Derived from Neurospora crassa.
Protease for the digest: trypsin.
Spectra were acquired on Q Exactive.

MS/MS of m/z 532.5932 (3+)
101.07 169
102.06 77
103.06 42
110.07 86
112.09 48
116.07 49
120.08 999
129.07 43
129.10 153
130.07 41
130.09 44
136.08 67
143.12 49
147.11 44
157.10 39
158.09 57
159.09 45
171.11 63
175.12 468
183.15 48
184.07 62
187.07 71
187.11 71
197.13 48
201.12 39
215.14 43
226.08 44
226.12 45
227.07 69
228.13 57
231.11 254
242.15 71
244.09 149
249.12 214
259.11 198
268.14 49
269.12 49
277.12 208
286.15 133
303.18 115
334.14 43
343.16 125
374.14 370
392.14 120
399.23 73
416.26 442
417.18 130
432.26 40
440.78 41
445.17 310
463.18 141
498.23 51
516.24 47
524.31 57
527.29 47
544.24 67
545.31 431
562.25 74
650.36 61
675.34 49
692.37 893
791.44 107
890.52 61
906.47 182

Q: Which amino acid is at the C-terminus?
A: Arginine, written R.

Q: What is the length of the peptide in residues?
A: Residues: 13.

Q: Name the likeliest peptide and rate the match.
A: EFDAVQDVFELQR
Probability correct: 99%
Next best: none close

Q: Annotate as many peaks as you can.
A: 101.07 immonium Q | 102.06 a1 | 112.09 immonium R-NH3 | 120.08 immonium F | 143.12 internal-AV-CO | 158.09 y1-NH3 | 171.11 internal-AV | 175.12 y1 | 187.07 internal-DA | 228.13 internal-VQ | 242.15 internal-LQ | 244.09 internal-QD | 249.12 a2 | 259.11 b2-H2O | 277.12 b2 | 286.15 y2-NH3 | 303.18 y2 | 334.14 internal-FDA | 343.16 internal-VQD | 374.14 b3-H2O | 392.14 b3 | 399.23 y3-NH3 | 416.26 y3 | 445.17 b4-H2O | 463.18 b4 | 527.29 y4-H2O | 544.24 b5-H2O | 545.31 y4 | 562.25 b5 | 675.34 y5-NH3 | 692.37 y5 | 791.44 y6 | 906.47 y7

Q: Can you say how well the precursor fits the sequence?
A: The deviation from the calculated m/z of 532.5949 is -3.1 ppm.

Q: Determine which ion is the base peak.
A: m/z 120.08 corresponds to immonium F, i.e. the immonium ion of phenylalanine.